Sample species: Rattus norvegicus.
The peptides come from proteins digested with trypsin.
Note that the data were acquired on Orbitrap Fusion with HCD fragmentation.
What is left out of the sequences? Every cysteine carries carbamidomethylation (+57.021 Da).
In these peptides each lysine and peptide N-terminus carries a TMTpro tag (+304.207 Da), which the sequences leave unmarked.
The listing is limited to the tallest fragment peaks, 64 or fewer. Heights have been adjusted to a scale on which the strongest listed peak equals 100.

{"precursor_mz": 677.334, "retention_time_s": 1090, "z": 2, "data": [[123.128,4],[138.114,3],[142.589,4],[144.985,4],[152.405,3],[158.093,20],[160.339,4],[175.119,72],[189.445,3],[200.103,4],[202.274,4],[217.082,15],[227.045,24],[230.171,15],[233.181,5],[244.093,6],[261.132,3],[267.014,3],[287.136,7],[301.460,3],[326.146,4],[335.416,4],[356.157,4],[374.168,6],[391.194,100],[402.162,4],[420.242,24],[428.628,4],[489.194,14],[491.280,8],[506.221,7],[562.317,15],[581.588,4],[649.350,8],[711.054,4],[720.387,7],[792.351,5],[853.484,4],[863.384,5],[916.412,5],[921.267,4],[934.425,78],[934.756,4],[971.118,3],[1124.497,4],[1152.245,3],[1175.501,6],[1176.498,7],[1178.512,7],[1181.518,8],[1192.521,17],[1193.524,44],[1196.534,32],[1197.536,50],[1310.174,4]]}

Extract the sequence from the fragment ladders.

Precursor record: m/z 677.334 | charge 2+ | neutral mass 1352.653 Da.

Reading the y ions from the C-terminus, with water plus a proton (19.018) as the start:
y1 175.119: +156.101 = R
y3 391.194: +216.075 = perhaps D + T, or E + S (order unknown)
y4 506.221: +115.027 = D
y 792.351: +286.130 = an open gap
y 863.384: +71.033 = A
y 934.425: +71.041 = A
Beyond the last y ion, up to the whole peptide (MH+): 419.24 = D with the terminal +304.21

b series, N-terminal residue first, counted from a proton (1.007):
b1 420.242: +419.235 = D with the terminal +304.21
b2 491.280: +71.038 = A
b3 562.317: +71.037 = A
b4 649.350: +87.033 = S
b5 720.387: +71.037 = A

The complement of y 506.221 lies 128.06 from b 720.387: Q

From these steps alone: DAASAQD(216.075 Da)R.

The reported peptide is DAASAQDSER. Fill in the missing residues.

216.075: SE, 216.075 by calculation
Whole peptide: calculated 1352.649 Da, measured 1352.653.

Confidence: very strong, 99%
Explained peaks: 391.194 is y3, 934.425 is y9, 175.119 is y1, 420.242 is b1, 158.093 is y1-NH3, 562.317 is b3, 217.082 is int(SE), 489.194 is y4-NH3, 649.350 is b4, 491.280 is b2, 287.136 is y2-NH3, 720.387 is b5, 506.221 is y4, 244.093 is int(QD), 374.168 is y3-NH3, 863.384 is y8, 792.351 is y7, 916.412 is y9-H2O, 402.162 is int(SAQD), 200.103 is int(AQ)